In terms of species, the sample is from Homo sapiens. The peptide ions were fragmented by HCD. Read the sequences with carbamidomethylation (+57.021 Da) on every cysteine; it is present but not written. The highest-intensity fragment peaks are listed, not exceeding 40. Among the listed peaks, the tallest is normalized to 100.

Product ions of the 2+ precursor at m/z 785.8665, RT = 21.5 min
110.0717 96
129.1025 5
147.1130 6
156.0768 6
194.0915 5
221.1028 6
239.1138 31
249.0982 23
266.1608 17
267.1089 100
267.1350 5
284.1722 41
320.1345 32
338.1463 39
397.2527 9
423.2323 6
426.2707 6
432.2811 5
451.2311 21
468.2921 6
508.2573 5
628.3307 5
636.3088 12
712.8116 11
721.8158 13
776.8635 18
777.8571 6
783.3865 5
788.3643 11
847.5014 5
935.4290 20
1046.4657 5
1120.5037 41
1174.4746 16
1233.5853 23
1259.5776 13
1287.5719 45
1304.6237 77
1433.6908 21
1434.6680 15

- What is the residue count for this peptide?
  Residues: 13.

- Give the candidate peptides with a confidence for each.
  HEALGQFCCALHK (0.99)

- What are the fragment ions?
  147.1130	y(1)+ +K
284.1722	y(2)+ +H
397.2527	y(3)+ +L
468.2921	y(4)+ +A
628.3307	y(5)+ +C
788.3643	y(6)+ +C
935.4290	y(7)+ +F
1120.5037	y(9)+ +GQ
1233.5853	y(10)+ +L
1304.6237	y(11)+ +A
1433.6908	y(12)+ +E
267.1089	b(2)+ +HE
338.1463	b(3)+ +A
451.2311	b(4)+ +L
508.2573	b(5)+ +G
636.3088	b(6)+ +Q
783.3865	b(7)+ +F
1174.4746	b(10)+ +CCA
1287.5719	b(11)+ +L
712.8116	b(12)++ +H
129.1025	y(1)-H2O+
266.1608	y(2)-H2O+
1046.4657	y(8)-NH3+
249.0982	b(2)-H2O+
320.1345	b(3)-H2O+
239.1138	a(2)+
423.2323	a(4)+
776.8635	parent-H2O++
110.0717	H immonium

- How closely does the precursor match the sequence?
  The expected m/z is 785.8663, making the error +0.3 ppm.